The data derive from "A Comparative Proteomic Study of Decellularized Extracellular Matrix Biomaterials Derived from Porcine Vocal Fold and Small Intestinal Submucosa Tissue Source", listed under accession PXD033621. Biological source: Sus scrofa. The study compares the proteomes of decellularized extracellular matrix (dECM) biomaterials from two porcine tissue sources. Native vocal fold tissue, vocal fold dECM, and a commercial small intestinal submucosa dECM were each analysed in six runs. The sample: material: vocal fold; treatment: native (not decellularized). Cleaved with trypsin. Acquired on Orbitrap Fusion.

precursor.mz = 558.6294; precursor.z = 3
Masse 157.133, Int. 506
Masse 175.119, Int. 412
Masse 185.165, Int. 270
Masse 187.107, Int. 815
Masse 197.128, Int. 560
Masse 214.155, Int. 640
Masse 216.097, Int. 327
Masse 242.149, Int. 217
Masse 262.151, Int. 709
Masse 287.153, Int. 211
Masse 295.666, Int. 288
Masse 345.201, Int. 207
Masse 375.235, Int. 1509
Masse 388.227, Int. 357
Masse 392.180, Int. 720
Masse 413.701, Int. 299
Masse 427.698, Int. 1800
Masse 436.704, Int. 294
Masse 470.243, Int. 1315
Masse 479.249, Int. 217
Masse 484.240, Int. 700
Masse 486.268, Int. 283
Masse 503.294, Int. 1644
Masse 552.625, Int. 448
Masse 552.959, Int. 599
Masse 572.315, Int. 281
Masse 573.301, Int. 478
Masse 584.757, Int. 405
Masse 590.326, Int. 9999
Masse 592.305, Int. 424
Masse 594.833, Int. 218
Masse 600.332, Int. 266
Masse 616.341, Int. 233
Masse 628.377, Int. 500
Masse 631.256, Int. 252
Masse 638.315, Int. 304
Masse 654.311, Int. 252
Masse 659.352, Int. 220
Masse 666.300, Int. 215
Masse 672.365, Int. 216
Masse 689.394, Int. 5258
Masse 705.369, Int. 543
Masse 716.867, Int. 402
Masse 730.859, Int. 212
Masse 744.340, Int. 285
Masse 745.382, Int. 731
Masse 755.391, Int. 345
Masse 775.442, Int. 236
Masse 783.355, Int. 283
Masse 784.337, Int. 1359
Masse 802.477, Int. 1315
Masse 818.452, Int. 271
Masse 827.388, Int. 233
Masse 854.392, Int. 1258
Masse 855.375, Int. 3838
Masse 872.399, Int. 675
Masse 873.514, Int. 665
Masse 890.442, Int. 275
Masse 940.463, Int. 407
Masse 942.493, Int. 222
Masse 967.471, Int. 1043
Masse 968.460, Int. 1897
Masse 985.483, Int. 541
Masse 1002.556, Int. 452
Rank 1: QLDEK[Carboxymethyl]EALVSQLSR [75%]
Fragment annotation: y5 (590.326), y6 (689.394), b7-NH3 (855.375), b8-NH3 (968.460), b7-H2O++ (427.698), y4 (503.294), y3 (375.235), b6-NH3 (784.337), y7 (802.477), b7-H2O (854.392), b8-H2O (967.471), internal-VS (187.107), b6-H2O++ (392.180), y2 (262.151), b8-H2O++ (484.240), b7 (872.399), y8 (873.514), a2 (214.155), prec-H2O+++ isotope (552.959), b8 (985.483), y5-NH3 (573.301), y9 (1002.556), prec-H2O+++ (552.625), y1 (175.119), y12++ (716.867), internal-SQ (216.097), b7++ (436.704), y5++ (295.666), b6-H2O (783.355), y4-NH3 (486.268), y5-H2O (572.315), b5-H2O (654.311), y11++ (659.352), y10++ (594.833), b2 (242.149), y6-NH3 (672.365), y5-NH3++ (287.153), y6++ (345.201)